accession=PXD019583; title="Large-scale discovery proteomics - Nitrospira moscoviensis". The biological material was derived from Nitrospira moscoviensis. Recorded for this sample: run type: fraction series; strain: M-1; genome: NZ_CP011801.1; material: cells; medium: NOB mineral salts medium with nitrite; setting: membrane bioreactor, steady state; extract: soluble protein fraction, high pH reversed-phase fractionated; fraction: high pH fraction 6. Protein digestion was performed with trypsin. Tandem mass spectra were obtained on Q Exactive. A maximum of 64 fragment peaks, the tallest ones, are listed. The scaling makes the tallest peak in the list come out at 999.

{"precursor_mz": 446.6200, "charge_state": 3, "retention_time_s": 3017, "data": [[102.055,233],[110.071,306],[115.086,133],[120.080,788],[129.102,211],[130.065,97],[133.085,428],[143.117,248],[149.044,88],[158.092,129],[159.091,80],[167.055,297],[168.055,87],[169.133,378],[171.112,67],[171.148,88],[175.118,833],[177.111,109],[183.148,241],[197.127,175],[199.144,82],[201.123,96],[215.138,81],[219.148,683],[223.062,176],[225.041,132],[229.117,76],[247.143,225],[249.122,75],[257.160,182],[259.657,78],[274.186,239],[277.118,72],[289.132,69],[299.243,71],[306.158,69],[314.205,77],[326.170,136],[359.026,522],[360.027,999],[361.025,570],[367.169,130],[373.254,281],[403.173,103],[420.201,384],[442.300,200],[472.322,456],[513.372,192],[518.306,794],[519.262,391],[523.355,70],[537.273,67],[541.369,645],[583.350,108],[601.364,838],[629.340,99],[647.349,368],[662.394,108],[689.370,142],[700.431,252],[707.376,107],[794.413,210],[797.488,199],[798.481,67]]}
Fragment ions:
102.055 imm(E)
158.092 y1-NH3
175.118 y1
257.160 y2-NH3
274.186 y2
314.205 VTI internal
326.170 PVE internal
373.254 y3
442.300 b4
472.322 y4
513.372 a5
523.355 b5-H2O
541.369 b5
583.350 y5-H2O
601.364 y5
700.431 y6
797.488 y7
Match: KVTIVPVEVVVR, probability 0.99
Modifications: none
Formula: C62H112N16O16
Mass error: -4.5 ppm
Intensity explained: 32%
Bonds covered: 8 of 11
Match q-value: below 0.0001
From protein: Phosphoribosylaminoimidazole-succinocarboxamide synthase (purC, A0A0K2G9W0)
Location: 84-95
Taxon: Nitrospira moscoviensis